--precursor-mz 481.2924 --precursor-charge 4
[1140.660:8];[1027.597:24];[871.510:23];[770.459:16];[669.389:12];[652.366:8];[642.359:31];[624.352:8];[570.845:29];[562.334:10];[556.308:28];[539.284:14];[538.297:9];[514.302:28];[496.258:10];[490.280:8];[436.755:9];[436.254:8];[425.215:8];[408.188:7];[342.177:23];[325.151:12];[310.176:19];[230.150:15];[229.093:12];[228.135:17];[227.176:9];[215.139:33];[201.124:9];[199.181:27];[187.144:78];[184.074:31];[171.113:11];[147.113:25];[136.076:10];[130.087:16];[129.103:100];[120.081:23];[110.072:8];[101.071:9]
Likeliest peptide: TIINNLIIGVTKGFKYK [almost certain, 99%]
Mods: none; Formula: C91H152N22O23; Bonds covered: 10 of 16; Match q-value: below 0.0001; Protein match: 60S ribosomal protein L9 (NCU02744, Q7SGA6)
Explained peaks:
147.113  y1
310.176  y2
642.359  y5
770.459  y6
871.510  y7
436.254  y7++
1027.597  y9
514.302  y9++
1140.660  y10
570.845  y10++
215.139  b2
556.308  b5
669.389  b6
129.103  y1-H2O
130.087  y1-NH3
562.334  y10-NH3++
538.297  b5-H2O
539.284  b5-NH3
652.366  b6-NH3
187.144  a2
171.113  int. IG
199.181  int. II-CO
201.124  int. VT
227.176  int. II
228.135  int. IN
229.093  int. NN
230.150  int. TK
342.177  int. INN
496.258  int. GFKY
120.081  immonium F
136.076  immonium Y
436.755  y7++ iso1

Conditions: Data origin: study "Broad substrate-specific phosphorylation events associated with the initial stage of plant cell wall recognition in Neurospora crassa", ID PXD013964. The sample comes from Neurospora crassa. Sample conditions: strain: FGSC 2489; genotype: wild type; medium: Vogel's salts, pre-grown on 2% sucrose; treatment: D-galacturonic acid + L-rhamnose; dose: 1 mM each; time: 2 minute. Enzyme: trypsin. Spectra were acquired on Q Exactive.